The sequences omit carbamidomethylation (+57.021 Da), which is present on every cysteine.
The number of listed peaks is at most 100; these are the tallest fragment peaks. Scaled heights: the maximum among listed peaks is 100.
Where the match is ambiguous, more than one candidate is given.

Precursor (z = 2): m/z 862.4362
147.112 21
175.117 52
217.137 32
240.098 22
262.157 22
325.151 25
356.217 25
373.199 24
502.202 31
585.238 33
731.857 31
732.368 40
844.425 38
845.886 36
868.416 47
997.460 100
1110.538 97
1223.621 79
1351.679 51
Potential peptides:
  LMQQLLESDKYAER: fairly high, 90%
Chemical formula: C74H122N20O25S
Monoisotopic mass: 1722.8611 Da
Share of listed intensity explained: 64%
Protein: Stalled ribosome sensor GCN1 (GCN1, Q92616)
Position in protein: 1381-1394
Species: Homo sapiens
Precursor neutral mass: 1722.858 Da
Order not fixed by the main ion series: L1-Q3, S8-E13
Ion assignments:
175.12,y_1
217.14,a_2
356.22,internal LLE
731.86,y_12-NH3²⁺
868.42,y_7
997.46,y_8
1110.54,y_9
1223.62,y_10
1351.68,y_11

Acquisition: Sample species: Homo sapiens. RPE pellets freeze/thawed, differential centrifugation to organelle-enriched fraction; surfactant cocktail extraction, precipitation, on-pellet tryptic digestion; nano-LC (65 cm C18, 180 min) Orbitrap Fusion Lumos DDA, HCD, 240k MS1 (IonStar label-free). The proteins had been digested by trypsin. The measurements were made on Orbitrap Fusion Lumos.